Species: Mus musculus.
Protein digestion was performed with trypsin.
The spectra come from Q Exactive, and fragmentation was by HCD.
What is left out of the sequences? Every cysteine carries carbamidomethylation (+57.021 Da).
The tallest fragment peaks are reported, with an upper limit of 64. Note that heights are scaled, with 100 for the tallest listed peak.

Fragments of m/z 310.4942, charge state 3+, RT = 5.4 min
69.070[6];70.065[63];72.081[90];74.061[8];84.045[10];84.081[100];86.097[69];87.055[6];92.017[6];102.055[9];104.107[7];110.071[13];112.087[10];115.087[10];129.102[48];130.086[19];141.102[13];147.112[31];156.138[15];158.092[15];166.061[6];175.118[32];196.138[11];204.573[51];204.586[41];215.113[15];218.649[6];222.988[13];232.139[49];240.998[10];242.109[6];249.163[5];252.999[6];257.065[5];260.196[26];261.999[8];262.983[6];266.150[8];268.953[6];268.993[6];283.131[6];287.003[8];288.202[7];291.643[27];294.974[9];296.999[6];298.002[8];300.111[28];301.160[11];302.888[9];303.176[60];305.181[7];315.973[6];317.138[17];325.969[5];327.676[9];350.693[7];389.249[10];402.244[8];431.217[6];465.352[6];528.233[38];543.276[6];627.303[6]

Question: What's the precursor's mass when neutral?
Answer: That works out to 928.461 Da: (m/z − 1.00728) × 3.

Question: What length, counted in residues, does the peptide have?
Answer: Peptide length = 8 residues.

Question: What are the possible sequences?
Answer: CRPNVAGR, probability 0.99

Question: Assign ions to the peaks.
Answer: y1 (175.118); y2 (232.139); y3 (303.176); y4 (402.244); b2 (317.138); b4 (528.233); b5 (627.303); y1-NH3 (158.092); y2-NH3 (215.113); b2-NH3 (300.111); immonium P (70.065); immonium V (72.081); immonium N (87.055); immonium R-NH3 (112.087)

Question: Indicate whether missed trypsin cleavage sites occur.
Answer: No missed cleavages.

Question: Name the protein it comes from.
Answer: Laminin subunit alpha-5 (Lama5, Q61001), residues 1557 to 1564.